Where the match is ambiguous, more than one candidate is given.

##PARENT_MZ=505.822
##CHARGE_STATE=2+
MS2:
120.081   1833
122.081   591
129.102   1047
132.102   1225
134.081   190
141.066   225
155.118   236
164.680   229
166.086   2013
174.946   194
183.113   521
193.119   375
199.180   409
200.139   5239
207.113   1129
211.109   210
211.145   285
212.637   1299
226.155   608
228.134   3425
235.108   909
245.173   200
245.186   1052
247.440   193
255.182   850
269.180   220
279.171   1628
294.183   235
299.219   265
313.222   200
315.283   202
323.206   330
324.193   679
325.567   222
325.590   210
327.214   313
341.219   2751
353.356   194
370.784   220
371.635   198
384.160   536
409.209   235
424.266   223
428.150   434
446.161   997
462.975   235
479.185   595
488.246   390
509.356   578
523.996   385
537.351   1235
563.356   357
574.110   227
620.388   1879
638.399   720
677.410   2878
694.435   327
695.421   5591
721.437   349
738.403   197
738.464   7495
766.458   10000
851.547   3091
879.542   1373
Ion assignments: 132.102 is y1 +L; 245.186 is y2 +I; 327.214 is b3 +RGL; 424.266 is b4 +P; 537.351 is b5 +I; 269.180 is b5^2; 638.399 is b6 +T; 695.421 is b7 +G; 766.458 is b8 +A; 879.542 is b9 +I; 620.388 is b6-18; 677.410 is b7-18; 299.219 is a3; 509.356 is a5; 738.464 is a8; 851.547 is a9
Proposed peptide: RGLPITGAIL 99%
Mods: none; Calculated mass: 1009.6284 Da; Taxon: Caenorhabditis elegans; Order not shown by the fragments: R1-L3

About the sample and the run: The biological source of the sample is Caenorhabditis elegans. The protease here was chymotrypsin.